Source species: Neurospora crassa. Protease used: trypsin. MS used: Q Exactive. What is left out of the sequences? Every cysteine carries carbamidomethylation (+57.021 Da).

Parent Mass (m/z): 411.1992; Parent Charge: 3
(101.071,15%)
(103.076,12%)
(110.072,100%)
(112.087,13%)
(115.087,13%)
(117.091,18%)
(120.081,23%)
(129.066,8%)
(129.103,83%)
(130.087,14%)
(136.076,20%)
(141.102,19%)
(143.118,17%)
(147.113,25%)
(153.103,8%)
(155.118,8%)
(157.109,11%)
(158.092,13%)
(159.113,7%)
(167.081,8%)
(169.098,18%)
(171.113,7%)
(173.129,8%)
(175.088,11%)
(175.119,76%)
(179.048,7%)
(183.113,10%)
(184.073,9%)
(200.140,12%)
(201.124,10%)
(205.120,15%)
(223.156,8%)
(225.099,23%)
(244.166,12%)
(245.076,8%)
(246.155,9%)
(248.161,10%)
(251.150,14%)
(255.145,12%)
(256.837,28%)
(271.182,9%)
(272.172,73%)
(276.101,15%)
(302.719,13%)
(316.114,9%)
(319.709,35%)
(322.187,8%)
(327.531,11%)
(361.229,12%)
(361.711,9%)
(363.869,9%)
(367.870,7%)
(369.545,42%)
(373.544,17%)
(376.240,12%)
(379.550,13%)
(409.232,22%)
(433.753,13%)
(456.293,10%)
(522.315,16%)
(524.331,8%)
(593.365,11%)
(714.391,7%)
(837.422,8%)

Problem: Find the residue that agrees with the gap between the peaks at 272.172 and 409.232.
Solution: That is a gap of 137.060, so it matches histidine (H) (residue mass 137.059).

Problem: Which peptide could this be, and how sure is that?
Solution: KS[+79.9663]VDEALHPR
How sure: high

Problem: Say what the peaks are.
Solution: imm(H) 110.072, imm(R-17) 112.087, y1-18 157.109, y1-17 158.092, y1 175.119, y3(2+) 205.120, y2-17 255.145, y2 272.172, internal DEA 316.114, internal ALH 322.187, y3 409.232, y4 522.315, y7 837.422

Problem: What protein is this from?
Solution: SH3 domain-containing protein (NCU07012, Q7S8D4), residues 358 to 367.

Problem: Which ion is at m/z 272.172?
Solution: Peak at m/z 272.172, assigned y2: the last 2 residues (PR), charge 1+.

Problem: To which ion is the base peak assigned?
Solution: m/z 110.072: imm(H), the immonium ion of histidine.

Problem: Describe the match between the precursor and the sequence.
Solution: The computed m/z is 411.1992; the error is therefore 0.0 ppm.